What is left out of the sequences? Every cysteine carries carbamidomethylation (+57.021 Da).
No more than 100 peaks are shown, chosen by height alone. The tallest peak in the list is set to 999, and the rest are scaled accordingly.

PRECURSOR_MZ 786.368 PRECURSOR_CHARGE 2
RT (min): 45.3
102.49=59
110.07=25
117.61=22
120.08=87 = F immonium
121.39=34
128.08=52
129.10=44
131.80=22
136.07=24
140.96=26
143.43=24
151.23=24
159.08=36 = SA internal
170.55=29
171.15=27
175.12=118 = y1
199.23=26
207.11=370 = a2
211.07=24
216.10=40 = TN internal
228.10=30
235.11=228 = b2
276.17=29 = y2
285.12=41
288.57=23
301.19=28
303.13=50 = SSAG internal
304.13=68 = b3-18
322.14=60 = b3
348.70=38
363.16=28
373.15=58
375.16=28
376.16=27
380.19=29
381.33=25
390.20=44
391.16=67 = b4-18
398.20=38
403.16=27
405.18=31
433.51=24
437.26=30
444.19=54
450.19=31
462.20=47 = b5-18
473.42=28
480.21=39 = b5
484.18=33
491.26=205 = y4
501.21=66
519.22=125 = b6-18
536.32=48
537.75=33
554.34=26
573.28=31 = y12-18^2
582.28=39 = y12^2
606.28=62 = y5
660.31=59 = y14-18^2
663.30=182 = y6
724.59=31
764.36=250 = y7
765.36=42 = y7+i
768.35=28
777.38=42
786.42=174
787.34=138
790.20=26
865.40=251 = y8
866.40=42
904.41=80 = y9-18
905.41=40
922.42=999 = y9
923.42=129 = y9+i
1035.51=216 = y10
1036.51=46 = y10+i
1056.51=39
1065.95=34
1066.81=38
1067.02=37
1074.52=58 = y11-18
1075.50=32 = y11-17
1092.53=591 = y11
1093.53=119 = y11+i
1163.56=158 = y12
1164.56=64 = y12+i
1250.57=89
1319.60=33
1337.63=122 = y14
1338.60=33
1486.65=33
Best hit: SFSSAGLGTTGDTNTR
ID confidence: 99%
Mods: none; Formula: C63H102N20O27; Cleavages seen: 13 of 15; From protein: Chitin-binding type-1 domain-containing protein (AXG93_2841s1220, A0A176WR25); Position in protein: 100-115; Protein's organism: Marchantia polymorpha; Residues whose order the peaks leave open: S1-F2, T13-N14

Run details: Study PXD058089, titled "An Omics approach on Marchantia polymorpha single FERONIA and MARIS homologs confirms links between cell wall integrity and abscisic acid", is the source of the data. The sample derives from Marchantia polymorpha. Sample details: run type: fraction series; material: thallus with rhizoids; pooled conditions: Tak-1, Tak-2, Mpfer-1, Mpmri-1; extract: strong cation exchange fractionation; fraction: SCX fraction 6. The protease here was trypsin. Spectra were recorded on Q Exactive Plus using HCD fragmentation.